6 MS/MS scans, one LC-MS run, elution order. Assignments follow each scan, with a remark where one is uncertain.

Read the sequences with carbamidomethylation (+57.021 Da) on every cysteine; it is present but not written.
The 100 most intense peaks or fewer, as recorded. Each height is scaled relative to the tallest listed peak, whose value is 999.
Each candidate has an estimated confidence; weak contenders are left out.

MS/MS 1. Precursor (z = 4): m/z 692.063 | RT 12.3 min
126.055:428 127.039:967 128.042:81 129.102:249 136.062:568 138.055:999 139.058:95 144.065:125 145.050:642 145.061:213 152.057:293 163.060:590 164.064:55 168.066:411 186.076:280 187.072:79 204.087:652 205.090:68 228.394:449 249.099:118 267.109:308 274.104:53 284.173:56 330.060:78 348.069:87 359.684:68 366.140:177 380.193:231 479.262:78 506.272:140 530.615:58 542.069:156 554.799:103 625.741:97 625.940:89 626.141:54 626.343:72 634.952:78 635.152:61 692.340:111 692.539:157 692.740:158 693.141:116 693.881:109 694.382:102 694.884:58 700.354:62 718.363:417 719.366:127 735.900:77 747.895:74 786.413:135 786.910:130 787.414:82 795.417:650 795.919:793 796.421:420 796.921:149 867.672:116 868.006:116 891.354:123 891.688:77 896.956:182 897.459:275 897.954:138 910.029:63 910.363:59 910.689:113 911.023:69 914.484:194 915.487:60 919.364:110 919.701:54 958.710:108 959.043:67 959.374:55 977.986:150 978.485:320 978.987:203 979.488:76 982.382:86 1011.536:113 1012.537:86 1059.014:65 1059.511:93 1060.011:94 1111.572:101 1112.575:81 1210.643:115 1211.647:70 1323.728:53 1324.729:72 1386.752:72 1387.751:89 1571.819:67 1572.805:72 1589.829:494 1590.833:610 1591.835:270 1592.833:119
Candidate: EHIVYLKN(HexNAc2Hex6)NTR
Assignment confidence: strong, 90%
Other contenders: none close
Monoisotopic mass: 2764.2172 Da | Intensity explained: 48% | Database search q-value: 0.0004
Peaks accounted for:
| m/z | ion |
|---|---|
| 138.055 | HexNAc fragment oxonium |
| 139.058 | HexNAc fragment oxonium 13C |
| 144.065 | HexNAc fragment oxonium |
| 168.066 | HexNAc-2H2O oxonium |
| 186.076 | HexNAc-H2O oxonium |
| 204.087 | HexNAc oxonium |
| 205.090 | HexNAc oxonium 13C |
| 249.099 | b2-H2O |
| 267.109 | b2 |
| 366.140 | HexHexNAc oxonium |
| 380.193 | b3 |
| 479.262 | b4 |
| 530.615 | Y1 3+ |
| 693.881 | Y0 2+ |
| 694.382 | Y0 2+ 13C |
| 694.884 | Y0 2+ 13C2 |
| 795.417 | Y1 2+ |
| 795.919 | Y1 2+ 13C |
| 796.421 | Y1 2+ 13C2 |
| 796.921 | Y1 2+ 13C3 |
| 896.956 | Y2 2+ |
| 897.459 | Y2 2+ 13C |
| 897.954 | Y2 2+ 13C2 |
| 977.986 | Y3 2+ |
| 978.485 | Y3 2+ 13C |
| 978.987 | Y3 2+ 13C2 |
| 979.488 | Y3 2+ 13C3 |
| 1059.014 | Y4 2+ |
| 1059.511 | Y4 2+ 13C |
| 1060.011 | Y4 2+ 13C2 |
| 1386.752 | Y0 |
| 1387.751 | Y0 13C |
| 1589.829 | Y1 |
| 1590.833 | Y1 13C |
| 1591.835 | Y1 13C2 |
| 1592.833 | Y1 13C3 |

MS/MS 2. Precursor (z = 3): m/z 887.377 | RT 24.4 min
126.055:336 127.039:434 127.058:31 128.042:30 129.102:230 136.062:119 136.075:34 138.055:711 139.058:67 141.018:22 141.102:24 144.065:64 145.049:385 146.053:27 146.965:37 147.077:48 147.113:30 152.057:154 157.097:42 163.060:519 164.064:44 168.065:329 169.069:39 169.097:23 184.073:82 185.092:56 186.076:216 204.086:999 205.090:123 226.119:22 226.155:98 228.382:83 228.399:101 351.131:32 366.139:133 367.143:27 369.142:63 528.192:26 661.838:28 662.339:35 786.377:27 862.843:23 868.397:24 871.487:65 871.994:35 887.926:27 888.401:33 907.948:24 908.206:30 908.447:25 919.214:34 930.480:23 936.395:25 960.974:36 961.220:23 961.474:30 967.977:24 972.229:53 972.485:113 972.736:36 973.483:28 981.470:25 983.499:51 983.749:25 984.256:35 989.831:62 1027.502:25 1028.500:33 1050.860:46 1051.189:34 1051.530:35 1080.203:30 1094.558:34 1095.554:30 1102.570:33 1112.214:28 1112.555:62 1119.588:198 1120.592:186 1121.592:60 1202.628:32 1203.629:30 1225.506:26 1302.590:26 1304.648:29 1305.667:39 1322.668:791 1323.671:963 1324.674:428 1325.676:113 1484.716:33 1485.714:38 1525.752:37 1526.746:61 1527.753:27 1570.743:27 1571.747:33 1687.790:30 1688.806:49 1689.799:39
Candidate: LDISN(HexNAc2Hex7)TSIEK
Assignment confidence: strong, 90%
Other contenders: none close
Monoisotopic mass: 2659.1104 Da | Intensity explained: 57% | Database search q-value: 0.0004
Peaks accounted for:
| m/z | ion |
|---|---|
| 129.102 | y1-H2O |
| 138.055 | HexNAc fragment oxonium |
| 139.058 | HexNAc fragment oxonium 13C |
| 144.065 | HexNAc fragment oxonium |
| 147.113 | y1 |
| 168.065 | HexNAc-2H2O oxonium |
| 169.069 | HexNAc-2H2O oxonium 13C |
| 186.076 | HexNAc-H2O oxonium |
| 204.086 | HexNAc oxonium |
| 205.090 | HexNAc oxonium 13C |
| 366.139 | HexHexNAc oxonium |
| 367.143 | HexHexNAc oxonium 13C |
| 528.192 | Hex2HexNAc oxonium |
| 661.838 | Y1 2+ |
| 662.339 | Y1 2+ 13C |
| 1119.588 | Y0 |
| 1120.592 | Y0 13C |
| 1121.592 | Y0 13C2 |
| 1322.668 | Y1 |
| 1323.671 | Y1 13C |
| 1324.674 | Y1 13C2 |
| 1325.676 | Y1 13C3 |
| 1525.752 | Y2 |
| 1526.746 | Y2 13C |
| 1527.753 | Y2 13C2 |
| 1687.790 | Y3 |
| 1688.806 | Y3 13C |
| 1689.799 | Y3 13C2 |

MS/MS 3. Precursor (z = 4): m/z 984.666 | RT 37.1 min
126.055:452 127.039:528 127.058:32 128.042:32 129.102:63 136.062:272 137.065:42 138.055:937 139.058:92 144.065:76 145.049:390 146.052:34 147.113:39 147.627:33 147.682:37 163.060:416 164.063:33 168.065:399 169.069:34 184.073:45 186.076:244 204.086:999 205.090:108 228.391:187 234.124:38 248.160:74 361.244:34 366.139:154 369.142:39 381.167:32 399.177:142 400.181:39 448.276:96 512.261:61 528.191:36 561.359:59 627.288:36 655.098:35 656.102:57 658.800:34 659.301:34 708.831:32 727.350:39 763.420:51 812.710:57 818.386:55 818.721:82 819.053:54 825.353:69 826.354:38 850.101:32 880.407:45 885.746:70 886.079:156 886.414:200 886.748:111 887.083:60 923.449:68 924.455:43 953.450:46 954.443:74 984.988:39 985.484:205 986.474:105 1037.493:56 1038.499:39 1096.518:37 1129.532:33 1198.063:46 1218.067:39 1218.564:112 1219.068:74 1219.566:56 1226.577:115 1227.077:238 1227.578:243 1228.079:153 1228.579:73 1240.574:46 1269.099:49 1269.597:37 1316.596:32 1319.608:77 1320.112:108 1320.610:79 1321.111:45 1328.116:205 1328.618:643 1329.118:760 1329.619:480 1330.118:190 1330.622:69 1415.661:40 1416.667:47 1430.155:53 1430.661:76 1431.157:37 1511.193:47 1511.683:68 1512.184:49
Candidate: none found

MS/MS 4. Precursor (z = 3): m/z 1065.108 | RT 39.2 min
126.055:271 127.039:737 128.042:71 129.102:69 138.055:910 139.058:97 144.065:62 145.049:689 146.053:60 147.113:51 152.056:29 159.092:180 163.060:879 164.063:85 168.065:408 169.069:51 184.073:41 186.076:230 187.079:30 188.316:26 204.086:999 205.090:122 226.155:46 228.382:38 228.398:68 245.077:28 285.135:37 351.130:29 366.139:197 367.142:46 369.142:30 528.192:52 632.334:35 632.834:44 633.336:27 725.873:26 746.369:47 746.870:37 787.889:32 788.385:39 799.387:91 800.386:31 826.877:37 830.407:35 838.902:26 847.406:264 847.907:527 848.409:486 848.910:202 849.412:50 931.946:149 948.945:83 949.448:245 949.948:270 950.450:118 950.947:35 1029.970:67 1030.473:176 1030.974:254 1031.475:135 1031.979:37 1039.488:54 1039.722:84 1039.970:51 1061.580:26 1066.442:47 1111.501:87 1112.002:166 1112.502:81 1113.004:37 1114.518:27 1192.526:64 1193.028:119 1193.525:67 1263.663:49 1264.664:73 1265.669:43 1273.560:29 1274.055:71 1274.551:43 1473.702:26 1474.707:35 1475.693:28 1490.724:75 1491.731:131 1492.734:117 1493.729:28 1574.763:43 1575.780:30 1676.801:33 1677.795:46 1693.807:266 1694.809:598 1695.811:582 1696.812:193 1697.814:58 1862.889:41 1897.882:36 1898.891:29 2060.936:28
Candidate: DEWPKTN(HexNAc2Hex8)SSWLK
Assignment confidence: strong, 90%
Other contenders: none close
Monoisotopic mass: 3192.3015 Da | Intensity explained: 42% | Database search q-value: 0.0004
Peaks accounted for:
| m/z | ion |
|---|---|
| 129.102 | y1-H2O |
| 138.055 | HexNAc fragment oxonium |
| 139.058 | HexNAc fragment oxonium 13C |
| 144.065 | HexNAc fragment oxonium |
| 147.113 | y1 |
| 159.092 | Imm-W |
| 168.065 | HexNAc-2H2O oxonium |
| 169.069 | HexNAc-2H2O oxonium 13C |
| 186.076 | HexNAc-H2O oxonium |
| 187.079 | HexNAc-H2O oxonium 13C |
| 204.086 | HexNAc oxonium |
| 205.090 | HexNAc oxonium 13C |
| 245.077 | b2 |
| 366.139 | HexHexNAc oxonium |
| 367.142 | HexHexNAc oxonium 13C |
| 528.192 | Hex2HexNAc oxonium |
| 847.406 | Y1 2+ |
| 847.907 | Y1 2+ 13C |
| 848.409 | Y1 2+ 13C2 |
| 848.910 | Y1 2+ 13C3 |
| 948.945 | Y2 2+ |
| 1029.970 | Y3 2+ |
| 1490.724 | Y0 |
| 1491.731 | Y0 13C |
| 1492.734 | Y0 13C2 |
| 1493.729 | Y0 13C3 |
| 1693.807 | Y1 |

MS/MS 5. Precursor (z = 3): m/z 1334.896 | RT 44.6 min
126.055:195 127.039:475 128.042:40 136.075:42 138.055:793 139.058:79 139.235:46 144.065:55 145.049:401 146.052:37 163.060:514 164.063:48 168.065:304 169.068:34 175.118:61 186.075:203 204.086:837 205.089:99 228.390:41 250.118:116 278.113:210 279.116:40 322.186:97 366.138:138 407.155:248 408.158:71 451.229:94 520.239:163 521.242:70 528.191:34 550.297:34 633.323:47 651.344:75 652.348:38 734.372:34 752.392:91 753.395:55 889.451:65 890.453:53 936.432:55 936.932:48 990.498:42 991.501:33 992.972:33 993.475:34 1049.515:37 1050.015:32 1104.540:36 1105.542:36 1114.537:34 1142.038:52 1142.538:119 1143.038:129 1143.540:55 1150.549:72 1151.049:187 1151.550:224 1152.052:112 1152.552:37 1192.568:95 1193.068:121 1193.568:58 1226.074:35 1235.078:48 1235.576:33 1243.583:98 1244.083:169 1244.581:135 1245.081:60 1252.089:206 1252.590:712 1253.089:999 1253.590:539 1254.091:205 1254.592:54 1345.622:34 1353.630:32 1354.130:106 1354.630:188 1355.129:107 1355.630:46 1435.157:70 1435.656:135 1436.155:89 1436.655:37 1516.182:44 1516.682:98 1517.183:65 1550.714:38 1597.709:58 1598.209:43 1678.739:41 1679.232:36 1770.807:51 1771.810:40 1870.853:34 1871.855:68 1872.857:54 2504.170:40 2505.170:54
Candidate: NYELITGYQN(HexNAc2Hex8)NTHTTVEFR
Assignment confidence: strong, 90%
Other contenders: none close
Monoisotopic mass: 4001.6683 Da | Intensity explained: 42% | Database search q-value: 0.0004 | Organism: Spodoptera frugiperda
Peaks accounted for:
| m/z | ion |
|---|---|
| 136.075 | Imm-Y |
| 138.055 | HexNAc fragment oxonium |
| 139.058 | HexNAc fragment oxonium 13C |
| 144.065 | HexNAc fragment oxonium |
| 168.065 | HexNAc-2H2O oxonium |
| 169.068 | HexNAc-2H2O oxonium 13C |
| 175.118 | y1 |
| 186.075 | HexNAc-H2O oxonium |
| 204.086 | HexNAc oxonium |
| 205.089 | HexNAc oxonium 13C |
| 250.118 | a2 |
| 278.113 | b2 |
| 279.116 | b2 13C |
| 322.186 | y2 |
| 366.138 | HexHexNAc oxonium |
| 407.155 | b3 |
| 408.158 | b3 13C |
| 451.229 | y3 |
| 520.239 | b4 |
| 521.242 | b4 13C |
| 528.191 | Hex2HexNAc oxonium |
| 550.297 | y4 |
| 633.323 | b5 |
| 651.344 | y5 |
| 652.348 | y5 13C |
| 734.372 | b6 |
| 752.392 | y6 |
| 753.395 | y6 13C |
| 889.451 | y7 |
| 890.453 | y7 13C |
| 990.498 | y8 |
| 991.501 | y8 13C |
| 1104.540 | y9 |
| 1105.542 | y9 13C |
| 1150.549 | Y0 2+ |
| 1151.049 | Y0 2+ 13C |
| 1151.550 | Y0 2+ 13C2 |
| 1152.052 | Y0 2+ 13C3 |
| 1252.089 | Y1 2+ |
| 1353.630 | Y2 2+ |

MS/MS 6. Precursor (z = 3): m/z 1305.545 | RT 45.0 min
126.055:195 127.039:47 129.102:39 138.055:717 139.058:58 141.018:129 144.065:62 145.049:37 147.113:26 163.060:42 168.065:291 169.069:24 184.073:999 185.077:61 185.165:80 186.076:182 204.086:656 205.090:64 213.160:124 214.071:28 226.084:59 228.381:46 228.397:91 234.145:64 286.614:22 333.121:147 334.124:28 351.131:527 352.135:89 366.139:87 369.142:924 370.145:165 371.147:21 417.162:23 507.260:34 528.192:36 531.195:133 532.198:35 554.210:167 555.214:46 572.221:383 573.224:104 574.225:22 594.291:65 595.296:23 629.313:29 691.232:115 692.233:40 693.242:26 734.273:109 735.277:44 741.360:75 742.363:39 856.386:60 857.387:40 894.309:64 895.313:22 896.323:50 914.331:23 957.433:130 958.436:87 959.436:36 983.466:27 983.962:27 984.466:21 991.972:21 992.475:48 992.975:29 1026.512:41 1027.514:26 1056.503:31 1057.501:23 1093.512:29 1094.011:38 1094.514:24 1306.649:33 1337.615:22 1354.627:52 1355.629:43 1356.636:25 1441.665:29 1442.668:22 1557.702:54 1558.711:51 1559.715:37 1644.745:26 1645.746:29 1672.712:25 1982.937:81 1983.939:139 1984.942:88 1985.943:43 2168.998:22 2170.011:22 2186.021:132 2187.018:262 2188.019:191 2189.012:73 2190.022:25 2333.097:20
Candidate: VLVDDSPSNVTDFSCISK carrying about 1931 Da of N-glycan of unsettled composition, taking the precursor as the M+1 isotope peak
Assignment confidence: strong, 90%
Other contenders: none close
Peaks accounted for:
| m/z | ion |
|---|---|
| 129.102 | y1-H2O |
| 138.055 | HexNAc fragment oxonium |
| 139.058 | HexNAc fragment oxonium 13C |
| 144.065 | HexNAc fragment oxonium |
| 147.113 | y1 |
| 168.065 | HexNAc-2H2O oxonium |
| 169.069 | HexNAc-2H2O oxonium 13C |
| 185.165 | a2 |
| 186.076 | HexNAc-H2O oxonium |
| 204.086 | HexNAc oxonium |
| 205.090 | HexNAc oxonium 13C |
| 213.160 | b2 |
| 234.145 | y2 |
| 366.139 | HexHexNAc oxonium |
| 417.162 | internal-VDDS |
| 507.260 | y4 |
| 528.192 | Hex2HexNAc oxonium |
| 594.291 | y5 |
| 595.296 | y5 13C |
| 629.313 | b6 |
| 741.360 | y6 |
| 742.363 | y6 13C |
| 856.386 | y7 |
| 857.387 | y7 13C |
| 957.433 | y8 |
| 958.436 | y8 13C |
| 959.436 | y8 13C2 |
| 991.972 | Y0 2+ |
| 992.475 | Y0 2+ 13C |
| 992.975 | Y0 2+ 13C2 |
| 1026.512 | b10 |
| 1027.514 | b10 13C |
| 1056.503 | y9 |
| 1057.501 | y9 13C |
| 1093.512 | Y1 2+ |
| 1094.011 | Y1 2+ 13C |
| 1094.514 | Y1 2+ 13C2 |
| 1337.615 | y12-NH3 |
| 1354.627 | y12 |
| 1355.629 | y12 13C |
| 1356.636 | y12 13C2 |
| 1441.665 | y13 |
| 1442.668 | y13 13C |
| 1982.937 | Y0 |
| 1983.939 | Y0 13C |
| 1984.942 | Y0 13C2 |
| 1985.943 | Y0 13C3 |
| 2186.021 | Y1 |
| 2187.018 | Y1 13C |
| 2188.019 | Y1 13C2 |
| 2189.012 | Y1 13C3 |

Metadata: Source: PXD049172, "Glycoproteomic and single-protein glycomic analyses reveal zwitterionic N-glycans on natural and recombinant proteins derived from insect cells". Organisms in this study: Spodoptera frugiperda and Trichoplusia ni. Recorded for this sample: strain: Sf9; material: whole cell lysate; medium: IPL-41 medium without additives; time: 4 days; extract: tryptic glycopeptides, IP-HILIC enriched; fraction: IP-HILIC fraction 35. The proteins were cleaved with trypsin. Measured on Orbitrap Exploris 480.